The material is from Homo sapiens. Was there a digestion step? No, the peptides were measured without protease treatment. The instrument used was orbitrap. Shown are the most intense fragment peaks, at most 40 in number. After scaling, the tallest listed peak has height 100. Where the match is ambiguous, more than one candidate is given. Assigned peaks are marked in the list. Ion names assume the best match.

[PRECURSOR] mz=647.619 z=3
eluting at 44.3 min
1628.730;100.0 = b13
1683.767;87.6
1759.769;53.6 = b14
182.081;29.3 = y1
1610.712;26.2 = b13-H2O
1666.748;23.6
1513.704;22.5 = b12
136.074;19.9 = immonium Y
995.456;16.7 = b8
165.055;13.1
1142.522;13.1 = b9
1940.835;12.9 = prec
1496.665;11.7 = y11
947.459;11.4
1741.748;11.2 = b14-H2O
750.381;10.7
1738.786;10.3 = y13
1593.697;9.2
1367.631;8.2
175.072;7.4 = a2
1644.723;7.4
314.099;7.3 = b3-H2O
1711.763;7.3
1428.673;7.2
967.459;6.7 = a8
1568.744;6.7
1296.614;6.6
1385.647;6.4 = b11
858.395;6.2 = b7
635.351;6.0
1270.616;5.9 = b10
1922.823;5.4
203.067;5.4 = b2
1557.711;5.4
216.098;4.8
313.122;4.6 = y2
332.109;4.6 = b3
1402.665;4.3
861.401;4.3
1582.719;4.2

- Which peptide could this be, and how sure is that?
  DSEIERQHFKDQDMY - 0.99

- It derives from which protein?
  Oxysterol-binding protein-related protein 8 (OSBPL8, Q9BZF1), residues 313 to 327.

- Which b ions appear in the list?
  b2, b3, b7, b8, b9, b10, b11, b12, b13 and b14.